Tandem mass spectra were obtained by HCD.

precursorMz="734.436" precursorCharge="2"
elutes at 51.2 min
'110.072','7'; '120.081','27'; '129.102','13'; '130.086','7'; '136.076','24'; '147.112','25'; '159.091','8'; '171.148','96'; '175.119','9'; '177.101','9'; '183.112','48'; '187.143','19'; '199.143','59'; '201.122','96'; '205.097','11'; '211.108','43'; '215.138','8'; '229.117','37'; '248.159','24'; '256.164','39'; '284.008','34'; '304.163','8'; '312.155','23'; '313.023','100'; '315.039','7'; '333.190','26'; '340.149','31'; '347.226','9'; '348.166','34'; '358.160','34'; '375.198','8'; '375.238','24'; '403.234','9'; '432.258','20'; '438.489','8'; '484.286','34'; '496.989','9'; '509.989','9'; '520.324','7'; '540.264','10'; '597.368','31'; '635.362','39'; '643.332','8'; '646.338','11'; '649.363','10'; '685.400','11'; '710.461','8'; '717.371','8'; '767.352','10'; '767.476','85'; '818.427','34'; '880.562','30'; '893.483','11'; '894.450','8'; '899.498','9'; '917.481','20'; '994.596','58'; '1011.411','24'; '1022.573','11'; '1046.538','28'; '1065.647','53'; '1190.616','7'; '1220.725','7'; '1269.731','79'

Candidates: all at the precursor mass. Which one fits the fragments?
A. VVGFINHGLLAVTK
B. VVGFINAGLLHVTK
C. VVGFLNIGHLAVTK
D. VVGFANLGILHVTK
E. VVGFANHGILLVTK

VVGFANLGILHVTK (D). Matches among the b and y ions: 10 for A, 14 for B, 10 for C, 16 for D and 12 for E.

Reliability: 99%
Peak assignments:
y1 +K 147.112
y2 +T 248.159
y3 +V 347.226
y4 +H 484.286
y5 +L 597.368
y6 +I 710.461
y7 +G 767.476
y8 +L 880.562
y9 +N 994.596
y10 +A 1065.647
y12 +GF 1269.731
y12++ 635.362
b2 +VV 199.143
b3 +G 256.164
b4 +F 403.234
b12 1220.725
y1-H2O 129.102
y1-NH3 130.086
y7-H2O++ 375.238
a2 171.148
GF-CO internal 177.101
VT-H2O internal 183.112
VT internal 201.122
GF internal 205.097
VGF internal 304.163
Imm-H 110.072
Imm-F 120.081